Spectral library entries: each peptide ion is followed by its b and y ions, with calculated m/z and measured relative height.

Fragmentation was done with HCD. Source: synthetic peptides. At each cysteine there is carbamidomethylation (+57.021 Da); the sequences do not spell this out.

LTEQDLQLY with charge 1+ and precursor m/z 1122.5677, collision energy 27
182.08 , 0.119 y1
215.14 , 0.081 b2
295.17 , 0.038 y2
344.18 , 0.087 b3
423.22 , 0.101 y3
472.24 , 0.275 b4
587.27 , 0.989 b5
700.35 , 0.687 b6
779.39 , 0.062 y6
828.41 , 1.000 b7
941.49 , 0.664 b8

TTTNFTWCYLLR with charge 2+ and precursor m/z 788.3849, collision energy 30
175.12 , 0.092 y1
203.10 , 0.209 b2
288.20 , 0.128 y2
401.29 , 0.098 y3
418.19 , 0.071 b4
455.73 , 0.012 y6(2+)
506.26 , 0.011 y7(2+)
564.35 , 0.159 y4
565.26 , 0.086 b5
579.79 , 0.027 y8(2+)
724.38 , 0.394 y5
910.46 , 0.721 y6
1011.51 , 1.000 y7
1158.58 , 0.524 y8
1272.62 , 0.302 y9
1373.67 , 0.229 y10

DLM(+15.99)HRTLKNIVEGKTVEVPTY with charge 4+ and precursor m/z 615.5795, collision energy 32
182.08 , 1.000 y1
229.12 , 0.196 b2
283.13 , 0.226 y2
335.16 , 0.012 b5(2+)
376.15 , 0.038 b3
380.18 , 0.313 y3
385.68 , 0.012 b6(2+)
442.23 , 0.016 b7(2+)
497.27 , 0.068 y9(2+)
506.27 , 0.097 b8(2+)
513.21 , 0.020 b4
551.30 , 0.017 b14(3+)
563.30 , 0.097 b9(2+)
563.99 , 0.013 y15(3+)
584.99 , 0.034 b15(3+)
597.67 , 0.028 y16(3+)
618.01 , 0.024 b16(3+)
619.84 , 0.113 b10(2+)
649.70 , 0.034 y17(3+)
669.37 , 0.082 b11(2+)
694.05 , 0.102 b18(3+)
695.39 , 0.044 y18(3+)
733.89 , 0.034 b12(2+)
744.40 , 0.033 y19(3+)
826.45 , 0.051 b14(2+)
876.97 , 0.029 b15(2+)
883.45 , 0.047 b7
1040.56 , 0.038 b18(2+)
1042.58 , 0.024 y18(2+)

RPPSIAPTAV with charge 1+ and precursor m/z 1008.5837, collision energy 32
254.16 , 0.314 b2
387.22 , 0.224 y4
438.25 , 0.116 b4
458.26 , 0.106 y5
551.33 , 0.129 b5
622.37 , 0.251 b6
755.43 , 0.143 y8
820.47 , 0.103 b8
852.48 , 1.000 y9
891.50 , 0.345 b9

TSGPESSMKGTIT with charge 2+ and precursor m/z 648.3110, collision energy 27
120.07 , 0.322 y1
189.09 , 0.285 b2
233.15 , 0.310 y2
246.11 , 0.049 b3
334.20 , 0.011 y3
343.16 , 0.046 b4
391.22 , 0.031 y4
472.20 , 0.126 b5
477.23 , 0.013 y9(2+)
481.72 , 0.040 b10(2+)
519.31 , 0.158 y5
525.76 , 1.000 y10(2+)
532.24 , 0.211 b11(2+)
554.27 , 0.726 y11(2+)
559.24 , 0.068 b6
588.78 , 0.271 b12(2+)
597.79 , 0.107 y12(2+)
646.27 , 0.013 b7
650.35 , 0.191 y6
737.39 , 0.365 y7
777.31 , 0.049 b8
824.42 , 0.521 y8
905.40 , 0.053 b9
953.46 , 0.159 y9
962.42 , 0.089 b10
1050.51 , 0.186 y10
1063.47 , 0.551 b11
1107.54 , 0.351 y11
1176.56 , 0.130 b12
1194.57 , 0.026 y12

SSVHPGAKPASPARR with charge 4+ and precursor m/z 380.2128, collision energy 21
175.07 , 0.167 b2
175.12 , 0.026 y1
206.10 , 0.003 b4(2+)
250.16 , 0.015 y4(2+)
252.15 , 0.195 y7(3+)
274.14 , 0.006 b3
293.67 , 0.013 y5(2+)
294.85 , 0.011 y8(3+)
318.53 , 0.003 y9(3+)
329.19 , 0.036 y6(2+)
337.53 , 0.013 y10(3+)
369.88 , 0.591 y11(3+)
377.72 , 0.767 y7(2+)
382.71 , 0.026 b8(2+)
402.26 , 0.002 y3
411.20 , 0.079 b4
415.57 , 0.648 y12(3+)
431.23 , 0.003 b9(2+)
441.77 , 0.014 y8(2+)
448.59 , 0.508 y13(3+)
477.29 , 0.017 y9(2+)
477.60 , 0.504 y14(3+)
499.31 , 0.014 y4
505.80 , 0.089 y10(2+)
554.32 , 1.000 y11(2+)
565.27 , 0.006 b6
586.34 , 0.008 y5
622.85 , 0.017 y12(2+)
636.31 , 0.077 b7
657.38 , 0.003 y6
754.43 , 0.006 y7
764.40 , 0.021 b8

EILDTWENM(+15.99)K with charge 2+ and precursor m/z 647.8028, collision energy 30
147.11 , 0.160 y1
243.13 , 0.785 b2
294.15 , 0.147 y2
356.22 , 0.040 b3
362.16 , 0.016 y5(2+)
408.19 , 0.391 y3
412.68 , 0.077 y6(2+)
471.24 , 0.033 b4
526.74 , 0.053 y8(2+)
537.23 , 0.446 y4
723.31 , 0.602 y5
824.36 , 0.679 y6
939.39 , 1.000 y7
1052.47 , 0.956 y8
1165.56 , 0.024 y9

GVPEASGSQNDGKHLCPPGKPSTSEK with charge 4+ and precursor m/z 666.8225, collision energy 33
147.11 , 0.125 y1
157.10 , 0.163 b2
324.66 , 0.070 y6(2+)
465.75 , 0.043 y9(2+)
479.91 , 0.081 y13(3+)
514.27 , 0.495 y10(2+)
541.62 , 0.108 y15(3+)
594.29 , 0.100 y11(2+)
614.28 , 0.060 b13(2+)
648.32 , 0.418 y6
689.67 , 0.110 y19(3+)
708.68 , 0.217 y20(3+)
719.36 , 0.226 y13(2+)
737.69 , 0.325 y21(3+)
761.37 , 1.000 y22(3+)
804.38 , 0.293 y23(3+)
811.92 , 0.087 y15(2+)
833.44 , 0.098 y8
836.73 , 0.364 y24(3+)
869.43 , 0.058 y16(2+)
926.45 , 0.119 y17(2+)
930.49 , 0.122 y9
1027.54 , 0.376 y10
1187.57 , 0.089 y11

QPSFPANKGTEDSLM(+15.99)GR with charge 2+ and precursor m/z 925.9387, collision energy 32
175.12 , 0.068 y1
226.12 , 0.116 b2
460.22 , 0.082 b4
579.28 , 0.493 b11(2+)
579.29 , 0.493 y5
612.29 , 0.092 y11(2+)
694.32 , 0.114 y6
696.33 , 1.000 y13(2+)
769.87 , 0.099 y14(2+)
813.38 , 0.531 y15(2+)
861.91 , 0.128 y16(2+)
924.41 , 0.108 y8
981.43 , 0.773 y9
1109.53 , 0.236 y10
1223.57 , 0.280 y11
1294.61 , 0.110 y12
1391.66 , 0.787 y13

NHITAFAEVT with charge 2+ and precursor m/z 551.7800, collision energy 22
120.07 , 0.072 y1
219.13 , 0.151 y2
252.11 , 0.015 b2
342.68 , 0.006 b6(2+)
348.18 , 0.012 y3
365.19 , 0.020 b3
378.20 , 0.088 b7(2+)
419.21 , 0.012 y4
442.72 , 0.349 b8(2+)
466.24 , 0.011 b4
492.25 , 0.153 b9(2+)
537.28 , 0.031 b5
566.28 , 0.004 y5
637.32 , 0.002 y6
684.35 , 0.100 b6
755.38 , 0.141 b7
851.45 , 0.001 y8
884.43 , 1.000 b8
983.49 , 0.097 b9